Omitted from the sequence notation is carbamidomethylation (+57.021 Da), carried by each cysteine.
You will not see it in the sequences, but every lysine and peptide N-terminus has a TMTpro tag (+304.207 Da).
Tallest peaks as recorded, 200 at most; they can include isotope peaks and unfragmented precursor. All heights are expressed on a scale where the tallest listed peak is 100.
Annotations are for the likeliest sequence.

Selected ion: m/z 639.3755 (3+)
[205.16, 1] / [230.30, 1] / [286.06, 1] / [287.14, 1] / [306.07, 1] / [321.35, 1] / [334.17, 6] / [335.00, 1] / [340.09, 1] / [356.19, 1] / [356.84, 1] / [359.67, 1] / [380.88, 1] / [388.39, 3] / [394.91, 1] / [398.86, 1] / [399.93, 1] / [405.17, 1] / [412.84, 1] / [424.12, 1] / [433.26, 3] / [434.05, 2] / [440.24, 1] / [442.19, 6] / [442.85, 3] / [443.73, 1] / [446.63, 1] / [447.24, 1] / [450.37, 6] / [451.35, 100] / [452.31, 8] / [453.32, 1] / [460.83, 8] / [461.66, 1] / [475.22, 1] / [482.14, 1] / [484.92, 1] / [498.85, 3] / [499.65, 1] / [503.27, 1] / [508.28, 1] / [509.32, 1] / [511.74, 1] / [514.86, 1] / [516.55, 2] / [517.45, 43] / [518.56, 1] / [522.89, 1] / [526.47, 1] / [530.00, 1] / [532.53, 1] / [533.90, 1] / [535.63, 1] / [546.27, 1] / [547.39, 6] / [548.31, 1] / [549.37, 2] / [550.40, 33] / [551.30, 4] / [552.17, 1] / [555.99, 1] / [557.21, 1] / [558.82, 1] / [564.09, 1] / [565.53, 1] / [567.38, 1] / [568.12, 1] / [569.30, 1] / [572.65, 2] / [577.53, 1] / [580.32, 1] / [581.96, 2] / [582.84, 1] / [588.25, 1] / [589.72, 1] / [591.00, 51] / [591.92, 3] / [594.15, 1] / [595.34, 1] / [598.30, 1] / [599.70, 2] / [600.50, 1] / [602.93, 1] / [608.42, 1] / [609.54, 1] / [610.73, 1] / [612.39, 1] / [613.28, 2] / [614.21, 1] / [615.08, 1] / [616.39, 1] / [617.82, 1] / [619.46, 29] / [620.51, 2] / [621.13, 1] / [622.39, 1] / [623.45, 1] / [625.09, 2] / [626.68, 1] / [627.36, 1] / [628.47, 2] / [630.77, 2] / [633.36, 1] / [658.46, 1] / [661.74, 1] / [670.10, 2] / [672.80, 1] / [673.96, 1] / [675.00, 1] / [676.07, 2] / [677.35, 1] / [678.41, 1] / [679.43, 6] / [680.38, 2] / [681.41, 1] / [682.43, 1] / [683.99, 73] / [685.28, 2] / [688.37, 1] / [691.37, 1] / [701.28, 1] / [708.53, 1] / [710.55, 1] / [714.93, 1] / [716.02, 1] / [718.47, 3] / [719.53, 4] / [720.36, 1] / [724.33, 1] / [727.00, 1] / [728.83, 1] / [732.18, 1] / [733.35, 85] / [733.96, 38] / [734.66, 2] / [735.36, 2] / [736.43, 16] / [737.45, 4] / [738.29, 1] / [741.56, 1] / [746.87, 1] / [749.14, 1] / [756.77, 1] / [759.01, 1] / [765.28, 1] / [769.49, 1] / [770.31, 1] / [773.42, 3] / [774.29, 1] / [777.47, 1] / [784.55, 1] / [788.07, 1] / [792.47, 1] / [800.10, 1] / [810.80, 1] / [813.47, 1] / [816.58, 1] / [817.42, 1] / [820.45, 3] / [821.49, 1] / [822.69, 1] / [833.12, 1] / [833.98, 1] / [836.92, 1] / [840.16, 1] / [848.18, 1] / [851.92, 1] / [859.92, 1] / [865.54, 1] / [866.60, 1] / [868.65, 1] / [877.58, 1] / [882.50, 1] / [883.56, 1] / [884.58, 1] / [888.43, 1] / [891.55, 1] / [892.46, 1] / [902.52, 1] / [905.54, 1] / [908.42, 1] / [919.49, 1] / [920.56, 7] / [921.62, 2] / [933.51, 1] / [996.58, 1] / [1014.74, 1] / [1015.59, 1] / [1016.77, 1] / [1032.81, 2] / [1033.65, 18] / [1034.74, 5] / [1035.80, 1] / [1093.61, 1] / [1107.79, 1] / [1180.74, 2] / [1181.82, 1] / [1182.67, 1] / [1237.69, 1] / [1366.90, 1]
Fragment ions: 442.19 y5++ | 451.35 y1 | 452.31 y1 M+1 | 460.83 b5++ | 498.85 y6++ | 517.45 b6++ | 547.39 b2 | 548.31 b2 M+1 | 550.40 y2 | 551.30 y2 M+1 | 572.65 y7++ | 581.96 b7-H2O++ | 591.00 b7++ | 619.46 b8++ | 679.43 y3 | 680.38 y3 M+1 | 683.99 b9++ | 685.28 y9++ | 718.47 y4-H2O | 719.53 y4-NH3 | 720.36 y4-NH3 M+1 | 733.35 b10++ | 736.43 y4 | 737.45 y4 M+1 | 773.42 b4 | 774.29 b4 M+1 | 920.56 b5 | 921.62 b5 M+1 | 1033.65 b6 | 1034.74 b6 M+1 | 1180.74 b7 | 1181.82 b7 M+1
Rank 1: EIPEFLFGEVK
How sure: 99%
Other possibilities: none
Modified residues: only the fixed ones
Protein: Protein KRBA1 (KRBA1, A5PL33)
Residues: 70-80
Protein's organism: Homo sapiens
Neutral mass: 1915.105 Da
Residues the ladder does not order: E1-I2, P3-E4

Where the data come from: The sample was obtained from Homo sapiens. Protein cleavage by trypsin. Fragmentation: CID. Fragment masses are of low resolution, good to about 0.5 m/z.